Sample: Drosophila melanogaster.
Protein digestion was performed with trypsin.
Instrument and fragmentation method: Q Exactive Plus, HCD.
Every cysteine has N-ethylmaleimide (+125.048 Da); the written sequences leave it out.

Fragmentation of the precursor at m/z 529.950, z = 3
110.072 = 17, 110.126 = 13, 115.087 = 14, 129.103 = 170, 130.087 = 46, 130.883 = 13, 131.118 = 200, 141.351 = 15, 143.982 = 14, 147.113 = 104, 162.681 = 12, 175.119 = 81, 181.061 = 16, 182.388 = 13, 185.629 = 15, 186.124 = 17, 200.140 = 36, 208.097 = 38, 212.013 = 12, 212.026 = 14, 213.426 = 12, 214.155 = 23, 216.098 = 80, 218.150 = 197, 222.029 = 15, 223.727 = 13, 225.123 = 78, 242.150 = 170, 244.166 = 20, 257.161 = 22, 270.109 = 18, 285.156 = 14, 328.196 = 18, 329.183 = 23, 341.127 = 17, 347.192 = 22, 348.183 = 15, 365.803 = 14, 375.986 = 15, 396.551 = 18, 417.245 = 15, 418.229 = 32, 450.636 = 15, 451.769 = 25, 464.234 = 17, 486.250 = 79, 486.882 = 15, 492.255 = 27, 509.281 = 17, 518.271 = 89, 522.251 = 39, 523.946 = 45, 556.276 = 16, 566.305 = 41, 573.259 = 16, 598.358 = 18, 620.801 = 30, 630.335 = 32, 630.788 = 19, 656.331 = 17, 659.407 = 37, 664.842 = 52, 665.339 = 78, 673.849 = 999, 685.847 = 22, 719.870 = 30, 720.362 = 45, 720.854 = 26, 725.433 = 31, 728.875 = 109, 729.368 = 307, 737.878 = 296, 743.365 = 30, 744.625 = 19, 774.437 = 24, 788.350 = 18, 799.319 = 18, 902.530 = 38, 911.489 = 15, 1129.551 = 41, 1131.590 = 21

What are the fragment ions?
147.113 -> y1, 218.150 -> y2, 347.192 -> y3, 418.229 -> y4, 659.407 -> y6, 774.437 -> y7, 902.530 -> y8, 451.769 -> y8^2, 509.281 -> y9^2, 1131.590 -> y10, 566.305 -> y10^2, 630.335 -> y11^2, 673.849 -> y12^2, 737.878 -> y13^2, 492.255 -> y13^3, 242.150 -> b2, 329.183 -> b3, 685.847 -> b12^2, 129.103 -> y1-18, 130.087 -> y1-17, 200.140 -> y2-18, 664.842 -> y12-18^2, 665.339 -> y12-17^2, 728.875 -> y13-18^2, 729.368 -> y13-17^2, 225.123 -> b2-17, 214.155 -> a2, 523.946 -> precursor-18^3, 216.098 -> int QS

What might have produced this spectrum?
1. IQSQNDKDKLAEAK	confident